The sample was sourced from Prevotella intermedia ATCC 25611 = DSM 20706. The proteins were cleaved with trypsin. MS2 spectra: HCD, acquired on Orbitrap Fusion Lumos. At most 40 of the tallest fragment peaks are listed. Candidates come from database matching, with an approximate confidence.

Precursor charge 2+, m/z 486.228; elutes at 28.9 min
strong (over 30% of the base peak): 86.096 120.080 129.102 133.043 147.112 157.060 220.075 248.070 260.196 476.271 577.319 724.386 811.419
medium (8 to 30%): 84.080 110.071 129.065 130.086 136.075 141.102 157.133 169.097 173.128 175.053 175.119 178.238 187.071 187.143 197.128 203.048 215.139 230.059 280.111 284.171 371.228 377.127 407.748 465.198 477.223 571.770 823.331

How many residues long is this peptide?
A total of 8 residues.

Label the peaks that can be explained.
y1+ +K: 147.112
y2+ +L: 260.196
y4+ +SE: 476.271
y5+ +T: 577.319
y6+ +F: 724.386
y7+ +S: 811.419
b2+ +C[Carbamidomethyl]S: 248.070
y1-H2O+: 129.102
y1-NH3+: 130.086
y3-H2O+: 371.228
b2-H2O+: 230.059
b3-H2O+: 377.127
a1+: 133.043
a2+: 220.075
parent-H2O++: 477.223
internal FTSE: 465.198
K-NH3 immonium: 84.080
L/I immonium: 86.096
F immonium: 120.080

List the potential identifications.
C[Carbamidomethyl]SFTSELK - high

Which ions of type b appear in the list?
b2.

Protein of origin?
Riboflavin synthase (CTM58_03595, A0A2M8TTI9), residues 28 to 35; it is shared, with other genes numbering 10.